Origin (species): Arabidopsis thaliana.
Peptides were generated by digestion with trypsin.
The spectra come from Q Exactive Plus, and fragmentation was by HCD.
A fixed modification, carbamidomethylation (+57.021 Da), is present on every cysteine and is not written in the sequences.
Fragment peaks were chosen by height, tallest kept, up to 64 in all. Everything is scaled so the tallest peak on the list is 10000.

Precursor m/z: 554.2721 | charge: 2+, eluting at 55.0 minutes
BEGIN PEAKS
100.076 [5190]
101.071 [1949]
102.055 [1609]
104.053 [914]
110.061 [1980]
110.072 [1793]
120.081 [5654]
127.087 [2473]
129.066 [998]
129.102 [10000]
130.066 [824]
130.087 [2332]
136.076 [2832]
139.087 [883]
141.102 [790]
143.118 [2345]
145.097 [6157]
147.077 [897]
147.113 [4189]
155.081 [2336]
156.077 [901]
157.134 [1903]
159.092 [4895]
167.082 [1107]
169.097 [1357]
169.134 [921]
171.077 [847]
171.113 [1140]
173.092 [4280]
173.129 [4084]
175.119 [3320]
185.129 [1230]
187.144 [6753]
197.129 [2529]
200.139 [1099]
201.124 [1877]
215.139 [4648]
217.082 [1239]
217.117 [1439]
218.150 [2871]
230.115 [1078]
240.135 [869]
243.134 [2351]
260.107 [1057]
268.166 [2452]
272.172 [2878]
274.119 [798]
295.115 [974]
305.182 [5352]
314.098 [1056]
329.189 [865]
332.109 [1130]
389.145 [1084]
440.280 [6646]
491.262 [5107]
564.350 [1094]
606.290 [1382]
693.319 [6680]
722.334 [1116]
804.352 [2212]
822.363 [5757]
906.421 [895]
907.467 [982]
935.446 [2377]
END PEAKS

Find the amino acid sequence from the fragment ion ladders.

The precursor ion at m/z 554.2721 carries charge 2+, so its neutral mass is 1106.530 Da.

y series | from C-terminus | start H2O + H+ (19.018):
y1 147.113: +128.095 = K
y2 218.150: +71.037 = A
y3 305.182: +87.032 = S
y4 491.262: +186.080 = W
y5 606.290: +115.028 = D
y6 693.319: +87.029 = S
y7 822.363: +129.044 = E
y8 935.446: +113.083 = L/I
Subtracting the last y ion from MH+: 172.09 = possibly A + T (order not shown)

What the steps support is [172.09 Da]LESDWSAK; they leave the rest open. Leu and Ile weigh the same, so both are written L.

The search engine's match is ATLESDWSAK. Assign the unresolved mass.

AT weighs 172.085, for the gap of 172.09.
Peptide mass: 1106.524 Da (calculated).

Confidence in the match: 99%
Marked peaks:
147.11,y1
218.15,y2
305.18,y3
491.26,y4
606.29,y5
693.32,y6
822.36,y7
935.45,y8
173.09,b2
129.10,y1-H2O
130.09,y1-NH3
200.14,y2-H2O
201.12,y2-NH3
804.35,y7-H2O
155.08,b2-H2O
268.17,b3-H2O
145.10,a2
314.10,internal ESD-H2O
332.11,internal ESD
389.15,internal SDW
102.06,immonium E
159.09,immonium W